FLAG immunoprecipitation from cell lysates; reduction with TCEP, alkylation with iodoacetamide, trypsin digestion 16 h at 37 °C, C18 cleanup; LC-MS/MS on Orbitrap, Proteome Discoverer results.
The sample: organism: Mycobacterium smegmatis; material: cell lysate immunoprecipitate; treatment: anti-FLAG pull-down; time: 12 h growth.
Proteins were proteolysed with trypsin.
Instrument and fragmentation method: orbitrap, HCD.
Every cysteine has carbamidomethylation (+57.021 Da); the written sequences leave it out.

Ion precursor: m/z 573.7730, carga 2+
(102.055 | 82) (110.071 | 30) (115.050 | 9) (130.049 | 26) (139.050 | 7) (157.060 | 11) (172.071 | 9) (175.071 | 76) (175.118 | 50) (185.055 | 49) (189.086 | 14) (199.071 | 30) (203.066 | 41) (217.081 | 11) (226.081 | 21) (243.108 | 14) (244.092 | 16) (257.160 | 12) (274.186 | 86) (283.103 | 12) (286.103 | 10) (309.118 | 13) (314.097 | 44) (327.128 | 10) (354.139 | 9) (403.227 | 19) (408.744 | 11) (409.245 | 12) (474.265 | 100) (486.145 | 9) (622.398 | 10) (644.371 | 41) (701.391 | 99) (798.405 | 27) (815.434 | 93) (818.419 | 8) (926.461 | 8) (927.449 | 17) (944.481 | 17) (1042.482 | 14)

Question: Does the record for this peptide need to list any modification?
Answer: Nope.

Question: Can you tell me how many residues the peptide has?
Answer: 11 residues long.

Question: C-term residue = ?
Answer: Arginine, symbol R.

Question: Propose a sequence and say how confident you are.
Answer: DSENGAVAEVR
Probability: 0.99
Alternatives: none found

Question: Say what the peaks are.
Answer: 474.265 y4; 701.391 y7; 815.434 y8; 274.186 y2; 102.055 Imm-E; 175.071 a2; 175.118 y1; 185.055 b2-H2O; 314.097 b3-H2O; 203.066 b2; 644.371 y6; 199.071 int SE-H2O; 798.405 y8-NH3; 226.081 int EN-H2O; 403.227 y3; 944.481 y9; 927.449 y9-NH3; 244.092 int EN; 243.108 int NGA; 189.086 int SE-CO; 257.160 y2-NH3; 217.081 int SE; 172.071 int NG; 486.145 b5-NH3; 926.461 y9-H2O

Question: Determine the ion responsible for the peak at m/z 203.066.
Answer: The peak at m/z 203.066 comes from b2, that is, the first 2 residues (DS), charge 1+.

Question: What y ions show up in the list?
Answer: y1, y2, y3, y4, y6, y7, y8 and y9.